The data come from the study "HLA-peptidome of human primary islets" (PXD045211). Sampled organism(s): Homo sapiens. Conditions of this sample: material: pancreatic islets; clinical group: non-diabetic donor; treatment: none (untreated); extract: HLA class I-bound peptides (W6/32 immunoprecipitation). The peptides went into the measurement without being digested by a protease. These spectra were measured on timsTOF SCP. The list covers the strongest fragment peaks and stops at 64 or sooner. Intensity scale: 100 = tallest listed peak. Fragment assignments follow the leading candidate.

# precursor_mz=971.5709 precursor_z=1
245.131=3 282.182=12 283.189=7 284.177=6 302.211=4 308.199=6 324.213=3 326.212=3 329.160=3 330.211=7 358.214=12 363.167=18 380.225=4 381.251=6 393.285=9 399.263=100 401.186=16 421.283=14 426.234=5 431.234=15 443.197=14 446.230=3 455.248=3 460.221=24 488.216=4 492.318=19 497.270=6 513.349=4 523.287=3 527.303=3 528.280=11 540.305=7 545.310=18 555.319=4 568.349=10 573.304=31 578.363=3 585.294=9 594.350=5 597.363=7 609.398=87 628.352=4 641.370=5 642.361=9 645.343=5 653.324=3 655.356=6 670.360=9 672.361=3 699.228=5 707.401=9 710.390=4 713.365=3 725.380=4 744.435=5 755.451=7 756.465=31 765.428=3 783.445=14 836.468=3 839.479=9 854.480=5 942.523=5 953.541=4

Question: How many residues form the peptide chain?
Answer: Residue count: 9.

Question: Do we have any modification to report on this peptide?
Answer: None to report.

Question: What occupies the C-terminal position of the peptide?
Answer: V, valine.

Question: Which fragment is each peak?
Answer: y4 399.263; y6 609.398; y7 756.465; b5 573.304; b4 460.221; int. PLPLA 492.318; b3 363.167; a5 545.310; b7 783.445; b4-17 443.197; int. PLPL 421.283; int. FPL 358.214; int. PLA 282.182; a6 642.361; b6 670.360; a7 755.451; int. PLP 308.199; y4-18 381.251; b8 854.480; parent-18 953.541; y3 302.211; b7-18 765.428; b6-17 653.324; int. FP 245.131; b8-18 836.468

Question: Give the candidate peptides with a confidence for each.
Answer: {"SQFPLPLAV": "99%"}

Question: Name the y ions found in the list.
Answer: y3, y4, y6 and y7.

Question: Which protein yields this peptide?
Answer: GPI inositol-deacylase (PGAP1, Q75T13), residues 884 to 892.